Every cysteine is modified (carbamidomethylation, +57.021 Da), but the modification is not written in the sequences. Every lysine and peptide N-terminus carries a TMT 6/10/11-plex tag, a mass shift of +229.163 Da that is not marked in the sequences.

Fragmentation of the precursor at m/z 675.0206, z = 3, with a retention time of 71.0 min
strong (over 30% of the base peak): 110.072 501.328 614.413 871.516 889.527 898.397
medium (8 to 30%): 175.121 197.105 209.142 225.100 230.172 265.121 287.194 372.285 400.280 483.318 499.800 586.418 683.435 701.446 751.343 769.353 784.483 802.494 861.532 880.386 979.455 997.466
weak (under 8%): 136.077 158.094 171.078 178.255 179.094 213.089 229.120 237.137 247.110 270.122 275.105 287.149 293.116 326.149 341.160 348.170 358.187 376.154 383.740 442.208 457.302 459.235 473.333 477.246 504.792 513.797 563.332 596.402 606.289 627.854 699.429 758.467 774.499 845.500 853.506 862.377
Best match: unassigned
Neutral mass: 2022.040 Da

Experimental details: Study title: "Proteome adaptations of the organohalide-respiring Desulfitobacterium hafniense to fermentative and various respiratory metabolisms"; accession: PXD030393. This sample is of Desulfitobacterium hafniense DCB-2 origin. Conditions of this sample: strain: DCB-2; material: cells; extract: OFF-Gel peptide fraction; fraction: 05. Digestion enzyme: trypsin. Mass spectrometer Orbitrap Fusion Lumos, fragmentation HCD.